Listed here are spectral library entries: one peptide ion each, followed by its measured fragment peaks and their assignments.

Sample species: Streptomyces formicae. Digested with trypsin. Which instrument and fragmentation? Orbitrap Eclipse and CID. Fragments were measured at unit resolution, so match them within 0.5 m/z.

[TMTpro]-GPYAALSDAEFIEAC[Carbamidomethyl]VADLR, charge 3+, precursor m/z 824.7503
288.26; 236 y2
403.31; 632 y3
404.24; 108 y3 isotope
439.32; 110 b6²⁺
439.84; 81
451.27; 93
474.21; 270 y4
475.23; 81 y4 isotope
531.21; 46
531.64; 53
540.25; 65
573.33; 132 y5
575.88; 201 b9²⁺
576.34; 110
598.18; 47
627.39; 61
628.76; 52
631.33; 46 b10-H2O²⁺
640.30; 332 b10²⁺
640.84; 319
641.35; 90
646.41; 81
675.20; 55
693.37; 118 b4
694.24; 118
694.79; 51
713.84; 410 b11²⁺
714.40; 679
714.94; 110
724.20; 64
724.62; 104
726.44; 204
727.33; 56
733.41; 499 y6
734.40; 248 y6 isotope
764.25; 95
764.65; 87
765.36; 57
770.42; 290
770.89; 584 b12²⁺
771.43; 194
776.27; 103
780.91; 146
781.37; 68
784.86; 171
790.22; 128
804.45; 469 y7
805.38; 241 y7 isotope
806.36; 65
807.32; 194
808.43; 64
834.87; 116 b13²⁺
835.35; 139
835.89; 94
870.05; 64
870.46; 371 b14²⁺
870.92; 351
871.45; 185
877.54; 216 b6
878.58; 111 b6 isotope
905.01; 95
905.51; 87
905.88; 73
933.46; 539 y8
934.51; 210 y8 isotope
935.15; 47
935.57; 59
950.99; 172
954.50; 308
954.98; 633
955.53; 275
986.40; 53
999.98; 113 b16²⁺
1000.53; 241
1001.00; 171
1035.49; 358
1036.00; 999 b17²⁺
1036.49; 553
1036.94; 60
1037.38; 53
1046.52; 267 y9
1047.47; 160 y9 isotope
1048.57; 50
1079.50; 71 b8
1093.52; 168 b18²⁺
1093.95; 47
1149.55; 84
1150.05; 204 b19²⁺
1150.51; 260 b9
1151.53; 50 b9 isotope
1193.58; 125 y10
1194.63; 108 y10 isotope
1279.60; 182 b10
1280.68; 161 b10 isotope
1322.67; 51 y11
1426.78; 70 b11
1427.72; 77 b11 isotope
1539.81; 71 b12
1540.74; 102
1668.80; 60 b13
Posterior probability: 99%